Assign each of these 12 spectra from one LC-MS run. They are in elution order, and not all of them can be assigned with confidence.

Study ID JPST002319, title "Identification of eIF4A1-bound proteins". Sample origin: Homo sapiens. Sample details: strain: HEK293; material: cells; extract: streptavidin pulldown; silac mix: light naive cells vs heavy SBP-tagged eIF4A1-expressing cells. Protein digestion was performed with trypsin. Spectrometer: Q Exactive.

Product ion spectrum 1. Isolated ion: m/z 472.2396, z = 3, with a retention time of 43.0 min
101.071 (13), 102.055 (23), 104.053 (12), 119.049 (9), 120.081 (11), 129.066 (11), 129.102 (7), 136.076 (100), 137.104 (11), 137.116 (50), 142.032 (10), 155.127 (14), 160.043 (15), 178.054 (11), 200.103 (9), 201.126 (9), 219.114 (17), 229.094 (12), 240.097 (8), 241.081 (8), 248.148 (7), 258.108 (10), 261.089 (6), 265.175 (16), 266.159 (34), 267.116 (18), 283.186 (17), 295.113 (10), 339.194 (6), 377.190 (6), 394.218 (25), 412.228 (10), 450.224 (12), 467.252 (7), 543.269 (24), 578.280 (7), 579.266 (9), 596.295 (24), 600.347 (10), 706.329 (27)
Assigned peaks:
m/z 155.127: y1 +K[Label:13C(6)15N(2)]
m/z 283.186: y2 +Q
m/z 412.228: y3 +E
m/z 543.269: y4 +M
m/z 706.329: y5 +Y
m/z 339.194: b3 +K[Label:13C(6)15N(2)]MA
m/z 467.252: b4 +Q
m/z 596.295: b5 +E
m/z 137.116: y1-H2O
m/z 265.175: y2-H2O
m/z 266.159: y2-NH3
m/z 394.218: y3-H2O
m/z 450.224: b4-NH3
m/z 578.280: b5-H2O
m/z 579.266: b5-NH3
m/z 200.103: int. AQ
m/z 240.097: int. QE-H2O
m/z 258.108: int. QE
m/z 261.089: int. ME
m/z 267.116: int. YM-CO
m/z 295.113: int. YM
m/z 101.071: immonium Q
m/z 102.055: immonium E
m/z 104.053: immonium M
m/z 136.076: immonium Y
Assignment: K[Label:13C(6)15N(2)]MAQELYMEQK[Label:13C(6)15N(2)] (0.99)
Elemental formula: C48[13C]12H99N11[15N]4O19S2
Precursor error: +0.2 ppm
Bonds covered: 8 of 10
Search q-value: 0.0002

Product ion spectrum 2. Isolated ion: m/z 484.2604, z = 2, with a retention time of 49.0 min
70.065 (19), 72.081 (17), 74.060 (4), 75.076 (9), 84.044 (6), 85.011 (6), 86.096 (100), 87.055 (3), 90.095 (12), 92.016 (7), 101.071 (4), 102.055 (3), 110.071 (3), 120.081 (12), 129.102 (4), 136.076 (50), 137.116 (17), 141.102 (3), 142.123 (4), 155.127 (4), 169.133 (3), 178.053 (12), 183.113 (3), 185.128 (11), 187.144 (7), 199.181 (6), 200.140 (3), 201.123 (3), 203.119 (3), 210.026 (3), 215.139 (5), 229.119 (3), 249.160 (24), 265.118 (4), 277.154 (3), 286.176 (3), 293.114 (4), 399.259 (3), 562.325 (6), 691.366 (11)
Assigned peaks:
m/z 185.128: y1 +R[Label:13C(6)15N(4)]
m/z 286.176: y2 +T
m/z 399.259: y3 +I
m/z 562.325: y4 +Y
m/z 691.366: y5 +E
m/z 277.154: b2 +LY
m/z 249.160: a2
m/z 187.144: int. IT-CO
m/z 215.139: int. IT
m/z 265.118: int. YE-CO
m/z 293.114: int. YE
m/z 74.060: immonium T
m/z 84.044: immonium E-H2O
m/z 86.096: immonium L/I
m/z 102.055: immonium E
m/z 136.076: immonium Y
Assignment: LYEYITR[Label:13C(6)15N(4)] (0.75)

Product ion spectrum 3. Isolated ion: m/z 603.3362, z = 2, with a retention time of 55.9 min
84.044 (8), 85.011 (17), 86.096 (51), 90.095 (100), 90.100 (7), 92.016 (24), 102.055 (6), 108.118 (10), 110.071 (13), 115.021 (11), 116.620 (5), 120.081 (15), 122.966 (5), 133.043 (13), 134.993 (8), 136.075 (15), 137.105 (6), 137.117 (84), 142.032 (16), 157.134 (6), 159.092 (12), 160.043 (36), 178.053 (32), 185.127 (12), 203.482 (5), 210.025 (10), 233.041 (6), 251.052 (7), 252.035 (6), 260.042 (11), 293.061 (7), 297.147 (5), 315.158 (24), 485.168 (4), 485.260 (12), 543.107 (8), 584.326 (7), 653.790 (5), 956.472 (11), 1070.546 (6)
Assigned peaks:
m/z 315.158: y2 +C[Carbamidomethyl]K[Label:13C(6)15N(2)]
m/z 485.260: y4 +GL
m/z 584.326: y5 +V
m/z 956.472: y8 +GEW
m/z 137.117: y1-H2O
m/z 297.147: y2-H2O
m/z 84.044: immonium E-H2O
m/z 86.096: immonium L/I
m/z 102.055: immonium E
m/z 133.043: immonium C(cam)
m/z 159.092: immonium W
Assignment: K[Label:13C(6)15N(2)]LGEWVGLC[Carbamidomethyl]K[Label:13C(6)15N(2)] (0.70)

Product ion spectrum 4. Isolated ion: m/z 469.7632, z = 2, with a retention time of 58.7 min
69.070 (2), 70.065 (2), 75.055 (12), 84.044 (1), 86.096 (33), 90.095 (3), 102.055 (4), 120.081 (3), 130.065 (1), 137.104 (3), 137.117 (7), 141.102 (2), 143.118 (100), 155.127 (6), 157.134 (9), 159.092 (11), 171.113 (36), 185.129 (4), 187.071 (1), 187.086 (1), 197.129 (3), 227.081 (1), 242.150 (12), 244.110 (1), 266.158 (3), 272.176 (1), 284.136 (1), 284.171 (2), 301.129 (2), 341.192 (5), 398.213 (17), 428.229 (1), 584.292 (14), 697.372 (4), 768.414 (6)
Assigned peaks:
m/z 155.127: y1 +K[Label:13C(6)15N(2)]
m/z 284.171: y2 +E
m/z 341.192: y3 +G
m/z 398.213: y4 +G
m/z 584.292: y5 +W
m/z 697.372: y6 +L
m/z 768.414: y7 +A
m/z 171.113: b2 +GI
m/z 242.150: b3 +A
m/z 137.117: y1-H2O
m/z 266.158: y2-H2O
m/z 284.136: y5-NH3(2+)
m/z 143.118: a2
m/z 157.134: int. IA-CO
m/z 185.129: int. IA
m/z 187.071: int. GE
m/z 244.110: int. WG
m/z 301.129: int. WGG
m/z 428.229: int. ALWG
m/z 84.044: immonium E-H2O
m/z 86.096: immonium L/I
m/z 102.055: immonium E
m/z 159.092: immonium W
Assignment: GIALWGGEK[Label:13C(6)15N(2)] (0.99)
Elemental formula: C37[13C]6H67N9[15N]2O12
Precursor error: +0.6 ppm
Bonds covered: 7 of 8
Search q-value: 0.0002

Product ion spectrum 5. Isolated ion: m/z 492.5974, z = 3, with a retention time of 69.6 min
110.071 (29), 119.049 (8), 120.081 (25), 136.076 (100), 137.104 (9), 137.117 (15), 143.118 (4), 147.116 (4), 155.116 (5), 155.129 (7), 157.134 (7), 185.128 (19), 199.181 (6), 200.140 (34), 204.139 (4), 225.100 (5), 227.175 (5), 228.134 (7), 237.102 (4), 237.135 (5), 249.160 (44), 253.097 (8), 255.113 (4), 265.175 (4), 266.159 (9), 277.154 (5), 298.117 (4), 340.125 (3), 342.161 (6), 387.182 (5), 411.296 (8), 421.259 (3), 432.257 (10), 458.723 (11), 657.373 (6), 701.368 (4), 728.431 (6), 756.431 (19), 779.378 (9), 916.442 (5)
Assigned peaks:
m/z 155.129: y1 +K[Label:13C(6)15N(2)]
m/z 779.378: y6
m/z 916.442: y7 +H
m/z 458.723: y7(2+)
m/z 277.154: b2 +YI
m/z 137.117: y1-H2O
m/z 265.175: y2-H2O
m/z 266.159: y2-NH3
m/z 249.160: a2
m/z 157.134: int. LA-CO
m/z 185.128: int. LA
m/z 199.181: int. IL-CO
m/z 225.100: int. HS
m/z 227.175: int. IL
m/z 237.135: int. VH
m/z 340.125: int. HSD
m/z 110.071: immonium H
m/z 120.081: immonium F
m/z 136.076: immonium Y
Assignment: YILAVHSDFFQK[Label:13C(6)15N(2)] (0.75)

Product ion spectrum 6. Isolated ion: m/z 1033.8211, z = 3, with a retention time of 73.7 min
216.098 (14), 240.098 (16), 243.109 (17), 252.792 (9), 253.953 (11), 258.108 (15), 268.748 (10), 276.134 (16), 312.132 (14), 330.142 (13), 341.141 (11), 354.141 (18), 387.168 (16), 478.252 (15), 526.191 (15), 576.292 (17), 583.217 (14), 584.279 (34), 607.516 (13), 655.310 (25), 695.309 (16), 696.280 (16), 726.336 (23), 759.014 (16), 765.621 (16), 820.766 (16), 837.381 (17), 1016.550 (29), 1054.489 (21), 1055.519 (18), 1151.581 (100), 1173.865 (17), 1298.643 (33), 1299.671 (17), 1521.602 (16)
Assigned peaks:
m/z 584.279: y5
m/z 655.310: y6 +A
m/z 1151.581: y11
m/z 576.292: y11(2+)
m/z 1298.643: y12 +F
m/z 243.109: b3 +QGG
m/z 1054.489: b11
m/z 837.381: y8-NH3
m/z 354.141: b4-NH3
m/z 526.191: b6-NH3
m/z 583.217: b7-NH3
m/z 695.309: b8-H2O
m/z 216.098: int. SQ
m/z 240.098: int. QE-H2O
m/z 258.108: int. QE
m/z 276.134: int. QF
m/z 312.132: int. NSQ-H2O
m/z 330.142: int. NSQ
Assignment: QGGQGDGIQVNSQFQQEFPSLQAAGDQEK[Label:13C(6)15N(2)] (0.60)

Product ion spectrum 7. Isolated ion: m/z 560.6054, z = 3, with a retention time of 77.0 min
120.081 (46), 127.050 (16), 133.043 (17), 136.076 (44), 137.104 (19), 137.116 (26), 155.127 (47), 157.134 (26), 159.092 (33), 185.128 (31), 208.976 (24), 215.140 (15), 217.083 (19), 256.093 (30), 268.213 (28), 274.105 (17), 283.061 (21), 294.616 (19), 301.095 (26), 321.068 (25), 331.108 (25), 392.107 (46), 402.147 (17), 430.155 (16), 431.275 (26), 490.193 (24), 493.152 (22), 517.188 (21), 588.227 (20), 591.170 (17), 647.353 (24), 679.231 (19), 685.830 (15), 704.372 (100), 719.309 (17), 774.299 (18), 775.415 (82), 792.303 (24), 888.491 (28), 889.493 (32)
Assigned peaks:
m/z 155.127: y1 +K[Label:13C(6)15N(2)]
m/z 268.213: y2 +L
m/z 431.275: y3 +Y
m/z 647.353: y5 +SE
m/z 704.372: y6 +G
m/z 775.415: y7 +A
m/z 888.491: y8 +L
m/z 679.231: b5
m/z 792.303: b6 +L
m/z 137.116: y1-H2O
m/z 430.155: b3-H2O
m/z 774.299: b6-H2O
m/z 157.134: int. AL-CO
m/z 185.128: int. AL
m/z 217.083: int. SE
m/z 256.093: int. GSE-H2O
m/z 274.105: int. GSE
m/z 321.068: int. C[Carbamidomethyl]C[Carbamidomethyl]
m/z 392.107: int. C[Carbamidomethyl]C[Carbamidomethyl]A
m/z 493.152: int. TC[Carbamidomethyl]C[Carbamidomethyl]A
m/z 133.043: immonium C(cam)
m/z 136.076: immonium Y
m/z 159.092: immonium W
Assignment: WTC[Carbamidomethyl]C[Carbamidomethyl]ALLAGSEYLK[Label:13C(6)15N(2)] (0.99)
Elemental formula: C68[13C]6H114N16[15N]2O22S2
Precursor error: +0.3 ppm
Bonds covered: 8 of 13
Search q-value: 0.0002

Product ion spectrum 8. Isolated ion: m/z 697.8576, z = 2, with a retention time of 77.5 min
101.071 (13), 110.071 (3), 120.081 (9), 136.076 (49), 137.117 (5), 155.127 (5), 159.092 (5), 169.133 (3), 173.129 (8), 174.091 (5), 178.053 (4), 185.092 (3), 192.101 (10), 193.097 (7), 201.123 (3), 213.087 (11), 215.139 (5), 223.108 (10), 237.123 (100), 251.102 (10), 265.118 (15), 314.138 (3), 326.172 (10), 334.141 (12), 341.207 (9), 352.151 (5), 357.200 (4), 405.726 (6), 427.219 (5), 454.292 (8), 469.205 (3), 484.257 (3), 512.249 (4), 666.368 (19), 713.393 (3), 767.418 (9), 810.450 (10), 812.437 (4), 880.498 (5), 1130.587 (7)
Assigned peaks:
m/z 155.127: y1 +K[Label:13C(6)15N(2)]
m/z 341.207: y2 +W
m/z 454.292: y3 +L
m/z 666.368: y5 +PD
m/z 767.418: y6 +T
m/z 880.498: y7 +L
m/z 1130.587: y9 +SY
m/z 265.118: b2 +TY
m/z 352.151: b3 +S
m/z 137.117: y1-H2O
m/z 334.141: b3-H2O
m/z 237.123: a2
m/z 185.092: int. PD-CO
m/z 213.087: int. PD
m/z 215.139: int. LT
m/z 223.108: int. YS-CO
m/z 251.102: int. YS
m/z 314.138: int. TPD
m/z 326.172: int. PDL
m/z 427.219: int. LTPD
m/z 512.249: int. PDLW
m/z 136.076: immonium Y
m/z 159.092: immonium W
Assignment: TYSYLTPDLWK[Label:13C(6)15N(2)] (0.99)
Elemental formula: C61[13C]6H95N11[15N]2O19
Precursor error: -0.2 ppm
Bonds covered: 8 of 10
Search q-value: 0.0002

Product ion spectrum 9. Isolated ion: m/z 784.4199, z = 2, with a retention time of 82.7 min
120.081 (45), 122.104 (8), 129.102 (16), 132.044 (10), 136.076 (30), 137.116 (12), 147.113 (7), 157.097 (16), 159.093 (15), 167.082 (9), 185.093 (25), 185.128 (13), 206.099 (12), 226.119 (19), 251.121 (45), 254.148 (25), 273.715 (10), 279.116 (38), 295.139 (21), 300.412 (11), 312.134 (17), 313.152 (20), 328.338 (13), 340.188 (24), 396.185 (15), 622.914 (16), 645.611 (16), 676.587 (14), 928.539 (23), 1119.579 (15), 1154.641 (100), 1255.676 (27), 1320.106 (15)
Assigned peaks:
m/z 185.128: y1 +R[Label:13C(6)15N(4)]
m/z 928.539: y8
m/z 1154.641: y10 +PE
m/z 1255.676: y11 +T
m/z 185.093: b2 +SP
m/z 313.152: b3 +Q
m/z 167.082: b2-H2O
m/z 295.139: b3-H2O
m/z 396.185: b4-H2O
m/z 157.097: a2
m/z 226.119: int. PQ
m/z 340.188: int. PEL
m/z 120.081: immonium F
Assignment: SPQTPELVEALAFR[Label:13C(6)15N(4)] (0.75)

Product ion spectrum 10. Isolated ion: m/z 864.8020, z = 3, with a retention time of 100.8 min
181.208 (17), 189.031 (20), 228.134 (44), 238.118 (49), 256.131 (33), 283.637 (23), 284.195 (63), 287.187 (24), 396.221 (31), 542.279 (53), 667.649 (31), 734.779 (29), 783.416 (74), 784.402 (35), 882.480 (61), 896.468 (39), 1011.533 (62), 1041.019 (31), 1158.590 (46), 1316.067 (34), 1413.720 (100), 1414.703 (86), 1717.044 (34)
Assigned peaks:
m/z 284.195: y2 +VR[Label:13C(6)15N(4)]
m/z 542.279: y4 +EE
m/z 783.416: y6 +QI
m/z 882.480: y7 +V
m/z 1011.533: y8 +E
m/z 1158.590: y9 +F
m/z 1413.720: y12 +PGT
m/z 228.134: b2 +IN
m/z 896.468: b8
Assignment: INNVIDNLIVAPGTFEVQIEEVR[Label:13C(6)15N(4)] (0.90)
Elemental formula: C109[13C]6H188N26[15N]4O37
Precursor error: +0.3 ppm
Bonds covered: 9 of 22
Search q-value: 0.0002

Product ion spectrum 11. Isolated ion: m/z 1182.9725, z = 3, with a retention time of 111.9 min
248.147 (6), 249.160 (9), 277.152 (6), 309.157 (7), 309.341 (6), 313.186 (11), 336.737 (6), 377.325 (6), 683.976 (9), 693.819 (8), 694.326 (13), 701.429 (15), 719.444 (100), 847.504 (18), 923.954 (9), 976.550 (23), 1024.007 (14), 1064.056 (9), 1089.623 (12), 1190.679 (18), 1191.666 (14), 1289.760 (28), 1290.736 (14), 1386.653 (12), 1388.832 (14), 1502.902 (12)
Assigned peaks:
m/z 719.444: y6
m/z 847.504: y7 +Q
m/z 976.550: y8 +E
m/z 1089.623: y9 +L
m/z 1190.679: y10 +T
m/z 1289.760: y11 +V
m/z 1388.832: y12 +V
m/z 277.152: b2 +YL
m/z 1386.653: b11
m/z 693.819: b11(2+)
m/z 923.954: b15(2+)
m/z 249.160: a2
m/z 309.157: int. PPN
m/z 313.186: int. LQA
m/z 694.326: b11(2+) 13C
Assignment: YLC[Carbamidomethyl]DEQK[Label:13C(6)15N(2)]ELQALYALQALVVTLEQPPNLLR[Label:13C(6)15N(4)] (0.90)
Elemental formula: C147[13C]12H258N34[15N]6O48S
Precursor error: +1.0 ppm
Bonds covered: 10 of 29
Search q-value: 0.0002

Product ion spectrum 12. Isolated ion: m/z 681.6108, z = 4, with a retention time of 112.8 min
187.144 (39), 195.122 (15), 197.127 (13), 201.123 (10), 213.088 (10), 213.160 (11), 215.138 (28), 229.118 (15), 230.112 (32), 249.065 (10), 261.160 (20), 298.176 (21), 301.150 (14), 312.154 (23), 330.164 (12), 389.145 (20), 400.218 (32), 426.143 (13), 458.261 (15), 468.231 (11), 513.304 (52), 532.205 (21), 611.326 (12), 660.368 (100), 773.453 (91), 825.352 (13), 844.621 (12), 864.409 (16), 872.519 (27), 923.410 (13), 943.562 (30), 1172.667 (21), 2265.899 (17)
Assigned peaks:
m/z 400.218: y3 +NTR[Label:13C(6)15N(4)]
m/z 513.304: y4 +I
m/z 660.368: y5 +F
m/z 773.453: y6 +I
m/z 872.519: y7 +V
m/z 943.562: y8 +A
m/z 1172.667: y10 +TQ
m/z 229.118: b2 +LD
m/z 330.164: b3 +T
m/z 312.154: b3-H2O
m/z 201.123: a2
m/z 187.144: int. TL-CO
m/z 197.127: int. TL-H2O
m/z 213.160: int. VI
m/z 215.138: int. TL
m/z 230.112: int. TQ
m/z 261.160: int. IF
m/z 301.150: int. TQA
Assignment: LDTLC[Carbamidomethyl]DLYETLTITQAVIFINTR[Label:13C(6)15N(4)] (0.45); else LDTLC[Carbamidomethyl]DLYETLTITQAVIFLNTR[Label:13C(6)15N(4)] (0.45)